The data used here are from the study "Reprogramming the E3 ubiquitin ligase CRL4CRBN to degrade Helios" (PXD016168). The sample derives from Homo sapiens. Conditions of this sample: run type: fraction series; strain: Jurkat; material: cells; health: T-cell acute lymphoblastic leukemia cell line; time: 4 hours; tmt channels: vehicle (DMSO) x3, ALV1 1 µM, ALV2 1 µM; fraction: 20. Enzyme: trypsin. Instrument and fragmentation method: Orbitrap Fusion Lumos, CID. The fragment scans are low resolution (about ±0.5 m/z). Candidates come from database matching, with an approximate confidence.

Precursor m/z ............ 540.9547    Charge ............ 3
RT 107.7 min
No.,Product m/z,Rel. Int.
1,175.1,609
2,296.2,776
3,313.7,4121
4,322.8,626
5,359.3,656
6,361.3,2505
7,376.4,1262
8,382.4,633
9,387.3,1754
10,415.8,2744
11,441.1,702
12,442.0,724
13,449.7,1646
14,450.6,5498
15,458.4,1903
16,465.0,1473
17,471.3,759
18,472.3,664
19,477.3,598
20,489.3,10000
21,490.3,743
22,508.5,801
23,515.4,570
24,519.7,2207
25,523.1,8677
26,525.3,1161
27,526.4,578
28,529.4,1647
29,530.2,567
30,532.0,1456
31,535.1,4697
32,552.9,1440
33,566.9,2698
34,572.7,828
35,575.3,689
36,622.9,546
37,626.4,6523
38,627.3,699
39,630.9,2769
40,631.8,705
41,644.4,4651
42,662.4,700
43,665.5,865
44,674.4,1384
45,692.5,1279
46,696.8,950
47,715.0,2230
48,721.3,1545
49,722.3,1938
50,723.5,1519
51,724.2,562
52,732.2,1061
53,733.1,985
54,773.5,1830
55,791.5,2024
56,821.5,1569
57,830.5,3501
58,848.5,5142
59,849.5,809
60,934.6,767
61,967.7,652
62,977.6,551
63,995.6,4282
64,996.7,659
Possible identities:
- (tmt)-EVWFGFHQSVR, 99%
Modified residues: a TMT 6/10/11-plex tag on the N-terminus; Mass error: +0.7 ppm; Observed mass: 1619.842 Da; Order not fixed by the main ion series: none
Ions assigned:
| m/z | ion |
|---|---|
| 489.3 | y4 or y8++ |
| 626.4 | y5 |
| 848.5 | b5 |
| 535.1 | parent-H2O+++ |
| 644.4 | b3 |
| 995.6 | b6 |
| 313.7 | y5++ |
| 830.5 | y7 |
| 630.9 | b8++ |
| 415.8 | y7++ or b5-H2O++ |
| 566.9 | b7++ |
| 361.3 | y3 |
| 715.0 | b10-H2O++ |
| 791.5 | b4 |
| 458.4 | b2 |
| 773.5 | y6 |
| 387.3 | y6++ |
| 674.4 | b9++ |
| 665.5 | b9-H2O++ |
| 849.5 | b5 M+1 |
| 471.3 | y4-H2O |
| 627.3 | y5 M+1 |
| 996.7 | b6 M+1 |
| 359.3 | b1 |
| 175.1 | y1 |
| 724.2 | b10++ |